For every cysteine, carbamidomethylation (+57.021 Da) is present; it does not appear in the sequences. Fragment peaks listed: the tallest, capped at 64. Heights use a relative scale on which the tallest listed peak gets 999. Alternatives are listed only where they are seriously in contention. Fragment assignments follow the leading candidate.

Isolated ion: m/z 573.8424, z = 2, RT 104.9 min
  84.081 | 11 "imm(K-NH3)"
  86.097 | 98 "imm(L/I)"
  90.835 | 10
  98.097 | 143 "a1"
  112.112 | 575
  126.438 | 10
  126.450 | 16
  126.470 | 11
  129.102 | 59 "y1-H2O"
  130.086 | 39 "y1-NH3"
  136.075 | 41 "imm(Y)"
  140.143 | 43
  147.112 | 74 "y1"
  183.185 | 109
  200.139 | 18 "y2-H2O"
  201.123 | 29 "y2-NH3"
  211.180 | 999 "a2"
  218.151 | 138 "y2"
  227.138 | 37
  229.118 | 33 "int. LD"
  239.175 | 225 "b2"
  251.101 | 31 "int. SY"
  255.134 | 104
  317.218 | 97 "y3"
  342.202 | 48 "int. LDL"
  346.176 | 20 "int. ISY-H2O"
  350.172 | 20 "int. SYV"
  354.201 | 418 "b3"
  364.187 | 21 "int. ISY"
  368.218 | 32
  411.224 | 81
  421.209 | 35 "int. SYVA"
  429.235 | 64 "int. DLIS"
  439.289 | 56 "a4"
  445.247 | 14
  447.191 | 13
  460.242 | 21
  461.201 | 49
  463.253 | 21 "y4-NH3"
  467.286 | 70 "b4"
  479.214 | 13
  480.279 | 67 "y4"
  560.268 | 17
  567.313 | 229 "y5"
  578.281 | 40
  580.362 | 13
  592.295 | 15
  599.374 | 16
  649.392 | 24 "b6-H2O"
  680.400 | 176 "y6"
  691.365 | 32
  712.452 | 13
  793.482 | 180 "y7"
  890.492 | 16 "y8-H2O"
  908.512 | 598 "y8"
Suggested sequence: (+26.02)-VLDLISYVAK, probability 85%
Backbone bonds with an ion: 8 of 9
Source protein: Glyceraldehyde-3-phosphate dehydrogenase (GPD, Q8WZN0)
Location: 323-332
Protein's organism: Sordaria macrospora
Neutral mass: 1145.670 Da
Residues whose order the peaks leave open: V1-L2

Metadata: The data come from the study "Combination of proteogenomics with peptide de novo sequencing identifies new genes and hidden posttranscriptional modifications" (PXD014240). The sample was prepared from Sordaria macrospora. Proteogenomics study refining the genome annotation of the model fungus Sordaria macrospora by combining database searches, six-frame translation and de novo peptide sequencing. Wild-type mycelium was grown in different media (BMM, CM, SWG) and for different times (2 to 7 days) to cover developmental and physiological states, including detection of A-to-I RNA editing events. The sample: strain: R19027 (wild type); genotype: wild type; genome: PRJNA391581; material: mycelium; time: 7 days; medium: BMM liquid medium; method: trypsin digestion, pH 8. enzyme=trypsin.